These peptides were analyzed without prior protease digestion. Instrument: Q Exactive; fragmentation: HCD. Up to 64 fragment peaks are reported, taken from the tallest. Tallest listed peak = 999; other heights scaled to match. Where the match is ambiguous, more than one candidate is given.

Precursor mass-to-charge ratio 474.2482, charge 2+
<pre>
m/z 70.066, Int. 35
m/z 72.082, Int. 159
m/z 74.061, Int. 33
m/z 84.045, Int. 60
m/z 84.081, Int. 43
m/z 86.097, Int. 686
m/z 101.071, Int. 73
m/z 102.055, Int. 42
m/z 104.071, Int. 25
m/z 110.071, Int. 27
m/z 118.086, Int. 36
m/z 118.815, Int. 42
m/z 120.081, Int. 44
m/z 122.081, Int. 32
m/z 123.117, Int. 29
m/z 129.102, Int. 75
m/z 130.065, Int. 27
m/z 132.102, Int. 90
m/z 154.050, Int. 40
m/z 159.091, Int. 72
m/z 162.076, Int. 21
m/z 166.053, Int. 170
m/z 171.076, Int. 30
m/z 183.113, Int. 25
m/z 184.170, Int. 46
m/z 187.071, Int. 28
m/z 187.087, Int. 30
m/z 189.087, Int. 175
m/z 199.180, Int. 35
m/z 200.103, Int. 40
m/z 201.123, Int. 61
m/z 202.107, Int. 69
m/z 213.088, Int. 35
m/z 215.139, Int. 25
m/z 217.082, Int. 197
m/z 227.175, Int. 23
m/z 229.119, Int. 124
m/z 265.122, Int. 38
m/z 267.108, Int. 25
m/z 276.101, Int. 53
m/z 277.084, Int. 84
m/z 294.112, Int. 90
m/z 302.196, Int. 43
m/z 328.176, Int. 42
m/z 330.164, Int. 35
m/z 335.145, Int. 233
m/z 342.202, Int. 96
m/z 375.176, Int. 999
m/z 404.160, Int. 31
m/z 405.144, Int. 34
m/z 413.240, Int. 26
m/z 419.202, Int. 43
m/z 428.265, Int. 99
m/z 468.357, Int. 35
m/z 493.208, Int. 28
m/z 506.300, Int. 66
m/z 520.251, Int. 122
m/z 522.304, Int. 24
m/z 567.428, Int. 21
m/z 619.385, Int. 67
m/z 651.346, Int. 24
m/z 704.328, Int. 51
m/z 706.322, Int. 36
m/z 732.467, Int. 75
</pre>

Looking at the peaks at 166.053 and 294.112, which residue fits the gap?
The gap comes to 128.059. The residue that fits is glutamine (Q), residue mass 128.059.

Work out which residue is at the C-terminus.
M, that is, methionine.

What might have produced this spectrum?
LDLIAQQM[Oxidation], 99%

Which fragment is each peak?
| m/z | ion |
|---|---|
| 84.045 | imm. Q-NH3 |
| 86.097 | imm. L/I |
| 101.071 | imm. Q |
| 102.055 | y1-CH4SO |
| 166.053 | y1 |
| 201.123 | a2 |
| 229.119 | b2 |
| 276.101 | y2-H2O |
| 277.084 | y2-NH3 |
| 294.112 | y2 |
| 342.202 | b3 |
| 404.160 | y3-H2O |
| 405.144 | y3-NH3 |
| 413.240 | internal DLIA |
| 493.208 | y4 |

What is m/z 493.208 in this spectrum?
m/z: 493.208 | Ion: y4 | Description: the last 4 residues (AQQM), charge 1+